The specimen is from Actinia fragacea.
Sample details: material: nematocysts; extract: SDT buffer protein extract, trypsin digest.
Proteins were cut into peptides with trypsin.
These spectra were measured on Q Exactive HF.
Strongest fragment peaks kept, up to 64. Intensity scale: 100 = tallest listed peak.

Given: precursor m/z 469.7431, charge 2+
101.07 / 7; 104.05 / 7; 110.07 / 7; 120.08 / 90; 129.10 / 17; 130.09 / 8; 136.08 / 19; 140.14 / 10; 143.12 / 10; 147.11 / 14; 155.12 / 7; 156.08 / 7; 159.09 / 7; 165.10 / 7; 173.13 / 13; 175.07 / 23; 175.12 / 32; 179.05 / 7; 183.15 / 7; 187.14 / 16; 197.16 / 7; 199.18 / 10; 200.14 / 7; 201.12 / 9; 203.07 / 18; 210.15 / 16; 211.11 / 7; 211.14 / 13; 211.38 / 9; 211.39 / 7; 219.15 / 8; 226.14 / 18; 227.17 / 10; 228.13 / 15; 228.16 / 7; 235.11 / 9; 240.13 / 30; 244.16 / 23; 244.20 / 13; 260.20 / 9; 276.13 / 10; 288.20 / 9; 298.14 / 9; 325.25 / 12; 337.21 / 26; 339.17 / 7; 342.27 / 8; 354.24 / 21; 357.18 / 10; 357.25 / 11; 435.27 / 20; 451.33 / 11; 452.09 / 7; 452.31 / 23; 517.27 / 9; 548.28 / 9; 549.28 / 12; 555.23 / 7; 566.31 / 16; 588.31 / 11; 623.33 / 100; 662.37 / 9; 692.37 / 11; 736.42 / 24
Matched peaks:
104.05	imm(M)
120.08	imm(F)
175.07	a2
175.12	y1
203.07	b2
288.20	y2
298.14	b3-H2O
435.27	y3
549.28	y4-NH3
566.31	y4
623.33	y5
736.42	y6
Proposed peptides: {"DSLGMFLR": 0.99}
Elemental formula: C41H67N11O12S | Calculated monoisotopic mass: 937.4691 Da | Precursor mass error: +2.7 ppm | Share of listed intensity explained: 38% | Cleavages seen: 6 of 7 | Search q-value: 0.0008 | Residues whose order the peaks leave open: D1-S2